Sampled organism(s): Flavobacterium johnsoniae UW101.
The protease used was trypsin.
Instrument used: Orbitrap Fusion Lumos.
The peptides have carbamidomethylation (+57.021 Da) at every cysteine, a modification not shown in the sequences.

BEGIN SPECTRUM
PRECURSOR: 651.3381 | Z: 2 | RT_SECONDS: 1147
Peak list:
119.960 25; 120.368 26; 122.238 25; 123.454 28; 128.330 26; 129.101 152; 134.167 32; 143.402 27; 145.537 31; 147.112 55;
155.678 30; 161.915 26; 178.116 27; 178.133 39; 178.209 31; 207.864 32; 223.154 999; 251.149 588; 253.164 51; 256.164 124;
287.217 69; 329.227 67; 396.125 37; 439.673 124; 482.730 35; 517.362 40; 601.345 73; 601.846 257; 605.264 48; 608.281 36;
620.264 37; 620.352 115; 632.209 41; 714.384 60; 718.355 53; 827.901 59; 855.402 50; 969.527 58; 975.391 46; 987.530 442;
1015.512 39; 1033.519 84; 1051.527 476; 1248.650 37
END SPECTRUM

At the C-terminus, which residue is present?
The residue is lysine (K).

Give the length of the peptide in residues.
11 residues long.

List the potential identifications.
HIPVHIM[Oxidation]SSHK (99%)

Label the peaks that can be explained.
129.101: y1-H2O
147.112: y1
223.154: a2
251.149: b2
605.264: y5
718.355: y6
855.402: y7
987.530: y9-CH4SO
1033.519: y9-H2O
1051.527: y9

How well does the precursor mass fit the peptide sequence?
The m/z calculates to 651.3428, so the error is -7.2 ppm.